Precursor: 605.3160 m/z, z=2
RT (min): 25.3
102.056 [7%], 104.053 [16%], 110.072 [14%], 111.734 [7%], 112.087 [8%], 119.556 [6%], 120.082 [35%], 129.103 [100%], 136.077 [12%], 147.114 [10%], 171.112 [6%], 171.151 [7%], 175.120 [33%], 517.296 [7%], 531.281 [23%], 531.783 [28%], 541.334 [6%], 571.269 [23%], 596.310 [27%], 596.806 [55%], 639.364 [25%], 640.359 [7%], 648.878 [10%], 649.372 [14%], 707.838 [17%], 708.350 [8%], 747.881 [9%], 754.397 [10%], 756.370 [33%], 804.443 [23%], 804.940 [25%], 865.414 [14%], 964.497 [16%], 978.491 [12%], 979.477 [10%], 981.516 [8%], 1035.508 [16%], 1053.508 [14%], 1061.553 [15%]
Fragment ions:
y1 175.120
y5 639.364
y6 754.397
y8 981.516
b5 571.269
b7 865.414
b8 978.491
b9 1035.508
y8-NH3 964.497
y9-NH3 1061.553
y9-NH3++ 531.281
prec-H2O++ 596.310
prec-NH3++ 596.806
M immonium 104.053
R-NH3 immonium 112.087
F immonium 120.082
y9-NH3++ M+1 531.783
Match: MPARDFFLGR
Match confidence: confident
Chemical formula: C55H84N16O13S | Calculated mass: 1208.6124 Da | Precursor mass error: +4.1 ppm | Intensity explained: 51% | Cleavages seen: 6 of 9 | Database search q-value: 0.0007 | From protein: Methionyl-tRNA formyltransferase (fmt, A0A8S0X0T5) | Organism: Acididesulfobacillus acetoxydans | Order not shown by the fragments: M1-P2, A3-R4

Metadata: Organism of origin: Acididesulfobacillus acetoxydans. Sample conditions: strain: DSM 29876; material: cells; medium: anoxic basal medium with glycerol and yeast extract; time: mid-exponential phase; treatment: sulfate as electron acceptor (20 mM sulfate). Protease used: trypsin. Mass spectrometer Orbitrap Exploris 480, fragmentation HCD.